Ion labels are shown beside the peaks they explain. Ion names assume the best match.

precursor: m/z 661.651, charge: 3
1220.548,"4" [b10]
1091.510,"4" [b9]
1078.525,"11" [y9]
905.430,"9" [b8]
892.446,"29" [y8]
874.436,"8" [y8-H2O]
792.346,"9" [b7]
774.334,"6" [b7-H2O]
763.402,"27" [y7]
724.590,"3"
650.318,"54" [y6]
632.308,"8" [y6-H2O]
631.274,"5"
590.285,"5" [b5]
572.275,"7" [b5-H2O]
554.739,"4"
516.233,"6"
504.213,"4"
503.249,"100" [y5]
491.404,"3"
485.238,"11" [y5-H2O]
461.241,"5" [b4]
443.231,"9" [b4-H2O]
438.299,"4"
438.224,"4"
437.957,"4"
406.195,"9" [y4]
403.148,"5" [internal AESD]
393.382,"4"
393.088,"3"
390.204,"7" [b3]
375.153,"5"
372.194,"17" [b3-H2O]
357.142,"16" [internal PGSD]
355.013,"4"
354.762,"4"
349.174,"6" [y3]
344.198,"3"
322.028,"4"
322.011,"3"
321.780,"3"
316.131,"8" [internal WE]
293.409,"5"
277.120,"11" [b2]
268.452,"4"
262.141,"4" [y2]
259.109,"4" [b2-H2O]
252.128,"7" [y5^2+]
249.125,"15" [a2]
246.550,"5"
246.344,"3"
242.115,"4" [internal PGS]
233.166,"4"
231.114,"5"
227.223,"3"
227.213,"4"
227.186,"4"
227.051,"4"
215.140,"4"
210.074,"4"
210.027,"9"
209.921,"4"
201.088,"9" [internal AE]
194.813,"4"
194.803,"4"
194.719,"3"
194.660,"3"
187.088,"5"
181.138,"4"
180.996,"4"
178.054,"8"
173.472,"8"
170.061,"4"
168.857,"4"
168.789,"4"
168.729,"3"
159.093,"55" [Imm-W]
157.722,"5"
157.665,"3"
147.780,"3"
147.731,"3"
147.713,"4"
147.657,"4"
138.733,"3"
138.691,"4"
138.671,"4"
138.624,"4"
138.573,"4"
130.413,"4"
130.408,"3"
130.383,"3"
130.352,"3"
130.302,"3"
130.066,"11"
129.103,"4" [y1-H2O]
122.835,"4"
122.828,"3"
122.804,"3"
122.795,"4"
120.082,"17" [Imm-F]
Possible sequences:
- EFLAESDLWEIFPGSDK: 0.99
Modified residues: none
Explained intensity: 65%
Backbone bonds with an ion: 13 of 16
Species: Kuenenia stuttgartiensis
Precursor neutral mass: 1981.931 Da

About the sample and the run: The specimen is from Candidatus Kuenenia stuttgartensis. French press lysis, SEC (Superdex 200, 100 mM ammonium bicarbonate), GAPDH internal standard, DTT/IAA, trypsin digestion, C18 desalting, nano-LC-MS/MS on Orbitrap Fusion, 60 min gradient. Sample details: run type: fraction series; strain: CSTR1; material: cell extract; extract: size exclusion fraction F4 (0.5 mL); fraction: F4. Protease used: trypsin. The instrument was Orbitrap Fusion, and the fragmentation method was HCD.